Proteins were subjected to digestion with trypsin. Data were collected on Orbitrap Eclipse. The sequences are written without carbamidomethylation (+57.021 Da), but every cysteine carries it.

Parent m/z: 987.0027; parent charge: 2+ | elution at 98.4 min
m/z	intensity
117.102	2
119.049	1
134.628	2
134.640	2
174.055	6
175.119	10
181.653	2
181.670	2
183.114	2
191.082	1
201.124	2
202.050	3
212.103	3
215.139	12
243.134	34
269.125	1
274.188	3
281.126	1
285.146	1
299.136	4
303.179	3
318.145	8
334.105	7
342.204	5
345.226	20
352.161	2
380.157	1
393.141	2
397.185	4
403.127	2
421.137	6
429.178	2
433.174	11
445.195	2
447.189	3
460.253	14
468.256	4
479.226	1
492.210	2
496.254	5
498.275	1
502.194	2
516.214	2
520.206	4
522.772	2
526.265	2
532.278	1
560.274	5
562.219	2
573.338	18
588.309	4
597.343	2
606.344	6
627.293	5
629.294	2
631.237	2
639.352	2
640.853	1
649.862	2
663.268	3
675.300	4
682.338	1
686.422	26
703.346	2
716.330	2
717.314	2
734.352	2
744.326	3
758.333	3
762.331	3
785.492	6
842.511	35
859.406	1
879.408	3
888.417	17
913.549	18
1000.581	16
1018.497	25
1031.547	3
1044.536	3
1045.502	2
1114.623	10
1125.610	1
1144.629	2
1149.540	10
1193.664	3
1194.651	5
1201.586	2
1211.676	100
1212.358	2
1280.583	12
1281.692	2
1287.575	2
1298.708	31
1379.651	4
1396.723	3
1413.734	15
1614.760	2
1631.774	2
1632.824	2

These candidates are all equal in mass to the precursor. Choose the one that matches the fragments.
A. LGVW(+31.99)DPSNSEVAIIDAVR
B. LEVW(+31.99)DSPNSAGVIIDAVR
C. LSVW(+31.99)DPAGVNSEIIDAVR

Answer: B (LEVW(+31.99)DSPNSAGVIIDAVR).

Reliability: probable
Ion assignments: y1 = 175.119 | y2 = 274.188 | y3 = 345.226 | y4 = 460.253 | y5 = 573.338 | y6 = 686.422 | y7 = 785.492 | y8 = 842.511 | y9 = 913.549 | y10 = 1000.581 | y11 = 1114.623 | y12 = 1211.676 | y12++ = 606.344 | y13 = 1298.708 | y13++ = 649.862 | y14 = 1413.734 | b2 = 243.134 | b3 = 342.204 | b4 = 560.274 | b5 = 675.300 | b6 = 762.331 | y12-H2O = 1193.664 | y12-NH3 = 1194.651 | y12-H2O++ = 597.343 | y13-NH3 = 1281.692 | y13-H2O++ = 640.853 | b6-H2O = 744.326 | a2 = 215.139 | a4 = 532.278 | internal PN = 212.103 | internal SPN-H2O = 281.126 | internal SPN = 299.136 | internal VW(+31.99) = 318.145 | internal W(+31.99)D = 334.105 | internal W(+31.99)DS-H2O = 403.127 | internal W(+31.99)DS = 421.137 | internal EVW(+31.99)-H2O = 429.178 | internal VW(+31.99)D = 433.174 | internal EVW(+31.99) = 447.189 | internal VW(+31.99)DS = 520.206 | internal PNSAGV = 526.265 | internal EVW(+31.99)D = 562.219